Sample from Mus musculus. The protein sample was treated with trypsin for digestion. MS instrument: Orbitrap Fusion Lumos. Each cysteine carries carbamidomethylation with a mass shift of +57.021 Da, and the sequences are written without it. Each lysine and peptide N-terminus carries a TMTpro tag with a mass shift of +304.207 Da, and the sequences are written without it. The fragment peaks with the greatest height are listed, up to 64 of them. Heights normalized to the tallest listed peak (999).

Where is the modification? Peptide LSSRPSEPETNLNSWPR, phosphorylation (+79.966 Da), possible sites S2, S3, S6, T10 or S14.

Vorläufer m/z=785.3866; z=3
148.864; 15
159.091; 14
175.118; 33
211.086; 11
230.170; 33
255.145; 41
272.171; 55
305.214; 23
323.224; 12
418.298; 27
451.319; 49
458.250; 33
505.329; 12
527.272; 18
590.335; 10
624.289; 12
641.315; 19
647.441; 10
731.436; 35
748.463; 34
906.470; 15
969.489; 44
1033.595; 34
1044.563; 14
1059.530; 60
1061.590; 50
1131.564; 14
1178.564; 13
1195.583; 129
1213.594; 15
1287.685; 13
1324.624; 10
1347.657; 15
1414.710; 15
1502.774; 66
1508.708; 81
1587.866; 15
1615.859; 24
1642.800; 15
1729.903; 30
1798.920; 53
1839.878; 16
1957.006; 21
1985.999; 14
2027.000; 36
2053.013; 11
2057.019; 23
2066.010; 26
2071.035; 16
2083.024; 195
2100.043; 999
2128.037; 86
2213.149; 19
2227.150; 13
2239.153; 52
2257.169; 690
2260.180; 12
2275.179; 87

Modification site S14, peptide LSSRPSEPETNLNS(ph)WPR. The assignment to S14 agrees with b11 at 1502.774, b12 at 1615.859 and b13 at 1729.903, while the assignment to T10 does not. b7 at 1061.590, b11 at 1502.774 and b13 at 1729.903 can be explained by S14 but not by S6. The ion evidence from b4 at 748.463, b7 at 1061.590 and b11 at 1502.774 matches a modified S14 and not a modification on S3.

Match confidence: 0.99
Ion assignments: 159.091 is immonium W; 175.118 is y1; 255.145 is y2-NH3; 272.171 is y2; 305.214 is whole tag; 418.298 is b1; 458.250 is y3; 505.329 is b2; 527.272 is y4-H3PO4; 641.315 is y5-H3PO4; 731.436 is b4-NH3; 748.463 is b4; 969.489 is y8-H3PO4; 1033.595 is a7; 1044.563 is b7-NH3; 1061.590 is b7; 1195.583 is y10-H3PO4; 1287.685 is b9; 1324.624 is y11-H3PO4; 1502.774 is b11; 1508.708 is y13-H3PO4; 1587.866 is a12; 1615.859 is b12; 1729.903 is b13; 1798.920 is b14-H3PO4